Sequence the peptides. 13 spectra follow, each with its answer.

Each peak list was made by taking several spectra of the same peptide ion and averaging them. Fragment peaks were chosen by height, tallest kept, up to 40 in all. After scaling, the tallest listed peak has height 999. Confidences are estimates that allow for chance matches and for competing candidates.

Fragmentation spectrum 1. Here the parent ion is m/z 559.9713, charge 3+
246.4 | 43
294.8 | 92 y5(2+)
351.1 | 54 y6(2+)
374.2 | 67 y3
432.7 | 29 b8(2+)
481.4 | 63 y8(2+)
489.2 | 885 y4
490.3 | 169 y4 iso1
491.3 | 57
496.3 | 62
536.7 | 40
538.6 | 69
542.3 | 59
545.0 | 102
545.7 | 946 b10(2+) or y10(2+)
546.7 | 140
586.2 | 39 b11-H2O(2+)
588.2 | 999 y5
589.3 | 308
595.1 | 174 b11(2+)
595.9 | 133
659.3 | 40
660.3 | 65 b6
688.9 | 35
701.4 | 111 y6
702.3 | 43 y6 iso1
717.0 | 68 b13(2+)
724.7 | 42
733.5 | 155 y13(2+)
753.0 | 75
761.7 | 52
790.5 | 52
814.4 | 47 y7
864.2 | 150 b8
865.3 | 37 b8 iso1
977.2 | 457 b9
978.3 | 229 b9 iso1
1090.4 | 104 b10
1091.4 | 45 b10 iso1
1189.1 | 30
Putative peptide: VLFTQAGM(+15.99)LLVDQAR
Reliability: 0.99
Elemental formula: C74H124N20O22S | Theoretical neutral mass: 1676.8920 Da | From protein: DNA-binding transcriptional dual regulator OxyR (oxyR, P0ACQ4) | Protein's organism: Escherichia coli

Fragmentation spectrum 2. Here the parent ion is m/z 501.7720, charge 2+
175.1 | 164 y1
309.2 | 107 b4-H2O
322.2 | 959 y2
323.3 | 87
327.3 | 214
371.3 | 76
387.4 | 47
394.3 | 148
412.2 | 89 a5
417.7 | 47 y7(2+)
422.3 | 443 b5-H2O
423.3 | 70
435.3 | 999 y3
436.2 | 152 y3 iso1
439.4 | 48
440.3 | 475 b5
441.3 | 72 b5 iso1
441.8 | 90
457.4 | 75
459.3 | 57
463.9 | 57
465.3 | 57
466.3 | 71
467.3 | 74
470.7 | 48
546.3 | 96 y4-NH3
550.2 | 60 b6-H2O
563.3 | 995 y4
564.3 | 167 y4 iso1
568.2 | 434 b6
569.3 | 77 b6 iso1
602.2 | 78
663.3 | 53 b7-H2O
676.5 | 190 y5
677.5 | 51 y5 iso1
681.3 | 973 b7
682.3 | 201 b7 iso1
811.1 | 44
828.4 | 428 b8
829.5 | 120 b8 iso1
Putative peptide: Q(-17.03)GGTLQLFR
Reliability: 0.99
Elemental formula: C45H71N13O13 | Theoretical neutral mass: 1001.5294 Da | From protein: D-amino acid dehydrogenase (dadA, P0A6J5) | Protein's organism: Escherichia coli

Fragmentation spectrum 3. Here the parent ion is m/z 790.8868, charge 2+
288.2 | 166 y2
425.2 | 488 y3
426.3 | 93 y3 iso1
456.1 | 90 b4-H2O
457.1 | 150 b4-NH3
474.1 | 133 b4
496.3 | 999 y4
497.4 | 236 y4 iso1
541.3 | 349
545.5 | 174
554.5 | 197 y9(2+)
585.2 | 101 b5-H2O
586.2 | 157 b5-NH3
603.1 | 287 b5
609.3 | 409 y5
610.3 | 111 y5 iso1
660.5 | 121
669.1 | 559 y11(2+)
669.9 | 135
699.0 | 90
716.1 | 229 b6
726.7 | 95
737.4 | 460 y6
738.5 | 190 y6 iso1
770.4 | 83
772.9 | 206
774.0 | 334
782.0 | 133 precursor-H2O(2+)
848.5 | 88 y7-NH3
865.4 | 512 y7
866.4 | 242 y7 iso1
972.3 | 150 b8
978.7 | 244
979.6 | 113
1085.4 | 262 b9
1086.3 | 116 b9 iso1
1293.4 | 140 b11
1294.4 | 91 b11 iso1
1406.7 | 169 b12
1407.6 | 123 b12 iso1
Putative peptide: (+42.01)-SDNDELQQIAHLR
Reliability: 0.99
Elemental formula: C65H105N21O25 | Theoretical neutral mass: 1579.7590 Da | From protein: Pyridoxine/pyridoxamine 5'-phosphate oxidase (pdxH, P0AFI7) | Protein's organism: Escherichia coli

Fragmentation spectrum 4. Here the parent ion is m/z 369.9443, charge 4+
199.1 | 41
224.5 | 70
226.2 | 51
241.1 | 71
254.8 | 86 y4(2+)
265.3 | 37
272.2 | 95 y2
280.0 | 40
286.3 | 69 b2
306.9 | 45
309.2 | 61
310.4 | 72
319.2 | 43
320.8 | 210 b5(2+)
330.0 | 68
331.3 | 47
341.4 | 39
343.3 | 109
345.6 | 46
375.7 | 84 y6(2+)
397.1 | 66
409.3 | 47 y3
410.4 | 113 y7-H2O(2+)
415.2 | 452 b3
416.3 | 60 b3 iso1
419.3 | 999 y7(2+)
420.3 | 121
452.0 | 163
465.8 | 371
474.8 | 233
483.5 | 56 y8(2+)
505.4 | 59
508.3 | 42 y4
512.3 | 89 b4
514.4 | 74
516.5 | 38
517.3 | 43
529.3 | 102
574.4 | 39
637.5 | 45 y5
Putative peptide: REEPQSIEVHPR
Reliability: 0.99
Elemental formula: C62H101N21O21 | Theoretical neutral mass: 1475.7481 Da | From protein: HTH-type transcriptional repressor PurR (purR, P0ACP7) | Protein's organism: Escherichia coli

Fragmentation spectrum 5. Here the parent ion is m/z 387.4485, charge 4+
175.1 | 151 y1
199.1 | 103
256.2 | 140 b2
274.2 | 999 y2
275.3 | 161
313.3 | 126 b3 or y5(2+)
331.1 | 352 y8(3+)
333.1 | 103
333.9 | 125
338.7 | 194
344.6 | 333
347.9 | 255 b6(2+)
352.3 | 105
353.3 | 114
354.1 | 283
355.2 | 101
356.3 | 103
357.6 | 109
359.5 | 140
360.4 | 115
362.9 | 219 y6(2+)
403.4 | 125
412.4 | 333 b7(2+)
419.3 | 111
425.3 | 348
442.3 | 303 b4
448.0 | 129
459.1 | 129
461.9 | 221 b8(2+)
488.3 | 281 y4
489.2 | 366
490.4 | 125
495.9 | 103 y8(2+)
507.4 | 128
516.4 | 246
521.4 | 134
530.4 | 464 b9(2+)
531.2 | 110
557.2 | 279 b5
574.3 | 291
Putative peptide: RVGEDHEVHVDVR
Reliability: 0.99
Elemental formula: C64H103N23O22 | Theoretical neutral mass: 1545.7648 Da | From protein: HTH-type transcriptional regulatory protein TyrR (tyrR, P07604) | Protein's organism: Escherichia coli

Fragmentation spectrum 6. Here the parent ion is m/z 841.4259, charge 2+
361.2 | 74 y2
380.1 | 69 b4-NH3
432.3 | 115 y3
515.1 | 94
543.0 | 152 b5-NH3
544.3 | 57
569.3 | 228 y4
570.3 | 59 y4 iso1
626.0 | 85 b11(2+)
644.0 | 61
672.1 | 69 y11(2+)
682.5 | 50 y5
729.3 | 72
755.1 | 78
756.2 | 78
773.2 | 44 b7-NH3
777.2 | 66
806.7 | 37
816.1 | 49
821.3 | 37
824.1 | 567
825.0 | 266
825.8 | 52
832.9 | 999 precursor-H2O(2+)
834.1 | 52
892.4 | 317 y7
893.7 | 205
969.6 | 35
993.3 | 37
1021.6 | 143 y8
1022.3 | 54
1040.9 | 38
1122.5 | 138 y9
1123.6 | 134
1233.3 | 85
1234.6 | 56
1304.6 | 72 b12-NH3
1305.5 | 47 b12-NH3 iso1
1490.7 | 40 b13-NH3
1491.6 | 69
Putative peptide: QPNGYTEPLLHAWR
Reliability: 0.99
Elemental formula: C77H112N22O21 | Theoretical neutral mass: 1680.8372 Da | From protein: Malate synthase G (glcB, P37330) | Protein's organism: Escherichia coli

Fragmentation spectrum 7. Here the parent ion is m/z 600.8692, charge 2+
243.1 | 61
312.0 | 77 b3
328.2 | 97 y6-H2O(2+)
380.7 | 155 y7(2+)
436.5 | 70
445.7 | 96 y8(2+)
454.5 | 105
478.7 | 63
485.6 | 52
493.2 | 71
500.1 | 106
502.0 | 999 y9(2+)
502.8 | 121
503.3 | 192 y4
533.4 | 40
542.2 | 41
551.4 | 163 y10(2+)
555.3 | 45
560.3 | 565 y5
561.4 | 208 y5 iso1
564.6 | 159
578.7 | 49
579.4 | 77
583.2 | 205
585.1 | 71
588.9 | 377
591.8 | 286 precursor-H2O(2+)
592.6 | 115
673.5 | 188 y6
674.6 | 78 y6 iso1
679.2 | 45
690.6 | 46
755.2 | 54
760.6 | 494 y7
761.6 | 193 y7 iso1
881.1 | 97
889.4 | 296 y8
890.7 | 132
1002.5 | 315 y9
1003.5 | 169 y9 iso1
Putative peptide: VVLESLGSIKR
Reliability: 0.99
Elemental formula: C53H97N15O16 | Theoretical neutral mass: 1199.7238 Da | From protein: Delta-aminolevulinic acid dehydratase (hemB, P0ACB2) | Protein's organism: Escherichia coli

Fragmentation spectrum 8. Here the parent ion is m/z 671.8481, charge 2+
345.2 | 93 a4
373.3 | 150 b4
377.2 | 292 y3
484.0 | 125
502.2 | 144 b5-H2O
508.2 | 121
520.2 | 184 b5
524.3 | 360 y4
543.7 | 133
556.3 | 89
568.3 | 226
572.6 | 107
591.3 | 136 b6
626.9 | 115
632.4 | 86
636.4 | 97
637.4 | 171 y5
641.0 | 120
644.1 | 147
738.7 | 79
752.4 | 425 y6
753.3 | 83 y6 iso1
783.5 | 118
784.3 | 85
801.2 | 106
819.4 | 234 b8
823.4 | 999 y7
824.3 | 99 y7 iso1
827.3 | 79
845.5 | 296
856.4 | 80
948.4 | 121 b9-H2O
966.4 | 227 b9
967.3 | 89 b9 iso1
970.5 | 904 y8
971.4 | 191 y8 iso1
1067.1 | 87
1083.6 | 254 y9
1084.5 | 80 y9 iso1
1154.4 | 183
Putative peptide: STALFADLFTEK
Reliability: 0.99
Elemental formula: C62H95N13O20 | Theoretical neutral mass: 1341.6816 Da | From protein: Cysteine synthase A (cysK, P0ABK5) | Protein's organism: Escherichia coli

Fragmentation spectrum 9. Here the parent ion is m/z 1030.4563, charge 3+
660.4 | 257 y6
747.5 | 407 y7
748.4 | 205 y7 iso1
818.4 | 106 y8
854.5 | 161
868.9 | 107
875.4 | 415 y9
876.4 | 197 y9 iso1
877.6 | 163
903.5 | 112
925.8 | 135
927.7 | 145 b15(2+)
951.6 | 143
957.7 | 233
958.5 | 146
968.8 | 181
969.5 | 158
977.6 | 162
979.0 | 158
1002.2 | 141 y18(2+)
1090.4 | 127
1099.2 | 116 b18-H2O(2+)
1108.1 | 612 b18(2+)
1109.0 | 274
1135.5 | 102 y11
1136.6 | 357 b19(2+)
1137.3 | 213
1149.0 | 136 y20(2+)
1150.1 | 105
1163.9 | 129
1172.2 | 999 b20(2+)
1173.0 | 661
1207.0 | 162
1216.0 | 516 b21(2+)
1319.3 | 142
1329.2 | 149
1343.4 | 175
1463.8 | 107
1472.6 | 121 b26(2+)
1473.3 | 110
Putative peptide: SNPSPYM(+15.99)FFM(+15.99)QDNDFTLFGASPESSLK
Reliability: 0.90
Elemental formula: C138H197N31O46S2 | Theoretical neutral mass: 3088.3470 Da | From protein: Anthranilate synthase component 1 (trpE, P00895) | Protein's organism: Escherichia coli

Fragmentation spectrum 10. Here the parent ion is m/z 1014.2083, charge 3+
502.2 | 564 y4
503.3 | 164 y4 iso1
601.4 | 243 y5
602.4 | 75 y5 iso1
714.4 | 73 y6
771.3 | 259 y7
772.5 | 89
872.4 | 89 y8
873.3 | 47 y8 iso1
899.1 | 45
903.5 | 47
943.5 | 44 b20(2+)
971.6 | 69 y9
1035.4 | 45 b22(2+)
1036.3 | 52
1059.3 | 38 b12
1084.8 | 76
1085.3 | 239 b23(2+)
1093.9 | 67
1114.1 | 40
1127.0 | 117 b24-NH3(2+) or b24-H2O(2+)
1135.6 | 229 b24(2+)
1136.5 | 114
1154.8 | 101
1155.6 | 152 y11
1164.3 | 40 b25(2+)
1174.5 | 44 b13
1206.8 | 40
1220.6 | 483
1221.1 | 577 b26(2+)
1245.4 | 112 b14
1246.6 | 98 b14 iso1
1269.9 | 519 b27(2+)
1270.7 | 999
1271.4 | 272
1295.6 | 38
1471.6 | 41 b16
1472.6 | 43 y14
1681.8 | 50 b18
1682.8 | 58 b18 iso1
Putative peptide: Q(-17.03)AGIALAGGHSIDAPEPIFGLAVTGIVPTER
Reliability: 0.90
Elemental formula: C137H218N36O42 | Theoretical neutral mass: 3039.6029 Da | From protein: Selenide, water dikinase (selD, P16456) | Protein's organism: Escherichia coli

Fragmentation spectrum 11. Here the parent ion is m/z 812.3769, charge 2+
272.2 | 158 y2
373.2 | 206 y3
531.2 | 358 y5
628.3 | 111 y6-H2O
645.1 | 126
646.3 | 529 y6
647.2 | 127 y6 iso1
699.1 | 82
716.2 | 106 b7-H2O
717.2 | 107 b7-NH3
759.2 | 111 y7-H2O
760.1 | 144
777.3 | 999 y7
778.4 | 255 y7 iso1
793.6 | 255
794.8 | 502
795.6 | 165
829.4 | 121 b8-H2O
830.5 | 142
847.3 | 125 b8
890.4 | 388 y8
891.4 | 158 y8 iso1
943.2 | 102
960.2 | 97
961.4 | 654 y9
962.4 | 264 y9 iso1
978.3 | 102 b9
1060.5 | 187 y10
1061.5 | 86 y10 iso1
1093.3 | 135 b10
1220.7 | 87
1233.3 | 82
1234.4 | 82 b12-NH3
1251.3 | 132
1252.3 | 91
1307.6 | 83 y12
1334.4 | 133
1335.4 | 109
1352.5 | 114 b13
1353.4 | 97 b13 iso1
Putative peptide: TTNSC(+57.02)VAIMDGTTPR
Reliability: 0.99
Elemental formula: C64H110N20O25S2 | Theoretical neutral mass: 1622.7392 Da | From protein: Chaperone protein DnaK (dnaK, P0A6Y8) | Protein's organism: Escherichia coli

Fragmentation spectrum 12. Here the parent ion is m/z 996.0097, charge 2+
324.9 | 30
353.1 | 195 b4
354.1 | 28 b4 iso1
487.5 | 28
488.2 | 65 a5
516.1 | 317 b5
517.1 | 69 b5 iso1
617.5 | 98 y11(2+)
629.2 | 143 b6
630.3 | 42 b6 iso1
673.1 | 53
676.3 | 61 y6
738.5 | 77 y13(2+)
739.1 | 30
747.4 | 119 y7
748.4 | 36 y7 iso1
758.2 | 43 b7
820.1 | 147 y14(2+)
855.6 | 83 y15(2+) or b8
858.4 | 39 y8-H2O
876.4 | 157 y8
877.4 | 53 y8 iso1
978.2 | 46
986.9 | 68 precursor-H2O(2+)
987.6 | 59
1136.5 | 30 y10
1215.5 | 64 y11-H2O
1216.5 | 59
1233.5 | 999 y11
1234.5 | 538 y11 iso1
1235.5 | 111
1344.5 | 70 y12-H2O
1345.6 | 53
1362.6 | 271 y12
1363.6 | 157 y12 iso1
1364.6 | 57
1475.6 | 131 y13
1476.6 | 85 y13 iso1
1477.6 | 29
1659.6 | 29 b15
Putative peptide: Q(-17.03)AVAYLEPFIEASKEQGK
Reliability: 0.99
Elemental formula: C91H139N21O29 | Theoretical neutral mass: 1990.0048 Da | From protein: Methionine synthase (metH, P13009) | Protein's organism: Escherichia coli

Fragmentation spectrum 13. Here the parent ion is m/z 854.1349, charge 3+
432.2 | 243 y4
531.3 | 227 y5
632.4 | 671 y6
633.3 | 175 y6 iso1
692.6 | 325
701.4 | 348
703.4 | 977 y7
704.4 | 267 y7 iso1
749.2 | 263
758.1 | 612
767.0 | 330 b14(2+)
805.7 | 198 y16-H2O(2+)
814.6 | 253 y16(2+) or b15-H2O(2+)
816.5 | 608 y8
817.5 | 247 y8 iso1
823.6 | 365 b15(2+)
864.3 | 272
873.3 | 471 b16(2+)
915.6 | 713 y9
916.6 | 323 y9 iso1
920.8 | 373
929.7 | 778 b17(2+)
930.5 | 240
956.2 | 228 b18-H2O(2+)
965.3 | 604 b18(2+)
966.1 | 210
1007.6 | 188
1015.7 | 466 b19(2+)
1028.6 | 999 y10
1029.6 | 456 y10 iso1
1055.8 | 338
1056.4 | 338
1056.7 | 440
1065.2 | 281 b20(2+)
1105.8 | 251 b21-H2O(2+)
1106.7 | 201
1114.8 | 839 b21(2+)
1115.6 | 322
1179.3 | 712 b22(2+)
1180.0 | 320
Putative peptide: TM(+15.99)VDDLKNQLGSTIIVLATVVEGK
Reliability: 0.90
Elemental formula: C111H194N28O38S | Theoretical neutral mass: 2559.3830 Da | From protein: Alanine--tRNA ligase (alaS, P00957) | Protein's organism: Escherichia coli

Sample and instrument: The specimen is from Escherichia coli. The experiment used CID for fragmentation. Fragment masses are of low resolution, good to about 0.5 m/z.